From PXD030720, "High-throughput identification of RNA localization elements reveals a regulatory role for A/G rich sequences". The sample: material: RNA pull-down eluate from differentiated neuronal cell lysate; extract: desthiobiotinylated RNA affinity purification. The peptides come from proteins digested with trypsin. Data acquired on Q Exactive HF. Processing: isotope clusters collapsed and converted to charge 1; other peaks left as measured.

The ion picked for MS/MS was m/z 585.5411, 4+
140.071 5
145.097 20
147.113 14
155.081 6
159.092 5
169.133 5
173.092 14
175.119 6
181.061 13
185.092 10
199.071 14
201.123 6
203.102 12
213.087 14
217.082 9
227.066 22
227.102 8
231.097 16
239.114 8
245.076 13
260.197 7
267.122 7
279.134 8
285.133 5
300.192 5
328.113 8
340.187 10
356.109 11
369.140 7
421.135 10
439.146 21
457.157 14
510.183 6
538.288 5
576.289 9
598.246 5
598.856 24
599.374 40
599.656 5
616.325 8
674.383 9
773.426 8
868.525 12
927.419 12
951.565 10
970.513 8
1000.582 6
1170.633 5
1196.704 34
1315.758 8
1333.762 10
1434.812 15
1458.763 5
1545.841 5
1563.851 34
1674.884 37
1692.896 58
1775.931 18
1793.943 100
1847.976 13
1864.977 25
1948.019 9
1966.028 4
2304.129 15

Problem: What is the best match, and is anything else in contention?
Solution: EDETATEETHPVSWKPEIIK [high, 99%]

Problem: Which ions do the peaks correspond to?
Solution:
- int(TA-CO), 145.097
- y1, 147.113
- int(TA-H2O), 155.081
- Imm-W, 159.092
- int(TA), 173.092
- int(ET-CO), 203.102
- int(ET-H2O), 213.087
- a2, 217.082
- b2-H2O, 227.066
- int(PE), 227.102
- int(ET), 231.097
- int(TH), 239.114
- b2, 245.076
- y2, 260.197
- y5²⁺, 300.192
- int(PEI), 340.187
- b3-H2O, 356.109
- b4-H2O, 457.157
- y10²⁺, 598.856
- y5, 599.374
- y13-H2O²⁺, 773.426
- y8, 1000.582
- y10, 1196.704
- y11-H2O, 1315.758
- y11, 1333.762
- y12, 1434.812
- y13-H2O, 1545.841
- y13, 1563.851
- y14-H2O, 1674.884
- y14, 1692.896
- y15-H2O, 1775.931
- y15, 1793.943
- y16, 1864.977
- y17-H2O, 1948.019
- y17, 1966.028